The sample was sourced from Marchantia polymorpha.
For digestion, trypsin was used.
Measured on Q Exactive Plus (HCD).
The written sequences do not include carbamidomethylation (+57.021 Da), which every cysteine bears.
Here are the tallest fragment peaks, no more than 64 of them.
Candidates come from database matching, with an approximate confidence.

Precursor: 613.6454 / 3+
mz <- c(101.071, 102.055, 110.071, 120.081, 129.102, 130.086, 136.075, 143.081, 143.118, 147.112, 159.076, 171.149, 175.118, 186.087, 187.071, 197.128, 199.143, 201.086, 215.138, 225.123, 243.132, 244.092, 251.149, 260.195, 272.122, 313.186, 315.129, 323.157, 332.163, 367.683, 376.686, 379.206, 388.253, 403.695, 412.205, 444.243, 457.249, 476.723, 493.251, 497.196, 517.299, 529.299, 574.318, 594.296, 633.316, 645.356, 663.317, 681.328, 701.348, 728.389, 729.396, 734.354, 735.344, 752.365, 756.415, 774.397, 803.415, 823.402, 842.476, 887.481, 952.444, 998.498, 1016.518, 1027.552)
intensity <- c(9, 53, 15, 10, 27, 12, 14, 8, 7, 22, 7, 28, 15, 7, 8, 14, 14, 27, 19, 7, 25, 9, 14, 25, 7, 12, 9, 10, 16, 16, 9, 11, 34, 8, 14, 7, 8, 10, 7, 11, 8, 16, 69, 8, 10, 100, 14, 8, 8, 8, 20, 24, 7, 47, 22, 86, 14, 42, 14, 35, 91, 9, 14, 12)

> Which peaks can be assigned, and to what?
101.071 -> immonium Q | 102.055 -> immonium E | 110.071 -> immonium H | 129.102 -> y1-H2O | 130.086 -> y1-NH3 | 143.081 -> AA internal | 147.112 -> y1 | 159.076 -> SA internal | 187.071 -> GE internal | 201.086 -> AE internal | 215.138 -> EL-CO internal | 225.123 -> EL-H2O internal | 243.132 -> EL internal | 244.092 -> GEG internal | 251.149 -> b2 | 260.195 -> y2 | 272.122 -> AAE internal | 315.129 -> AGEG internal | 332.163 -> b6-H2O(2+) | 367.683 -> b7-H2O(2+) | 376.686 -> b7(2+) | 379.206 -> b3 | 388.253 -> y4 | 403.695 -> b8-NH3(2+) | 412.205 -> b8(2+) | 444.243 -> y9(2+) | 476.723 -> b9(2+) | 493.251 -> b4 | 517.299 -> y5 | 574.318 -> y6 | 594.296 -> b5 | 645.356 -> y7 | 663.317 -> b6-H2O | 681.328 -> b6 | 734.354 -> b7-H2O | 735.344 -> b7-NH3 | 752.365 -> b7 | 774.397 -> y8 | 823.402 -> b8 | 887.481 -> y9 | 952.444 -> b9 | 1016.518 -> y10

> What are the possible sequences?
IHQNTSAAELEAGEGALK (almost certain, 99%)

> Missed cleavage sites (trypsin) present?
Zero missed sites.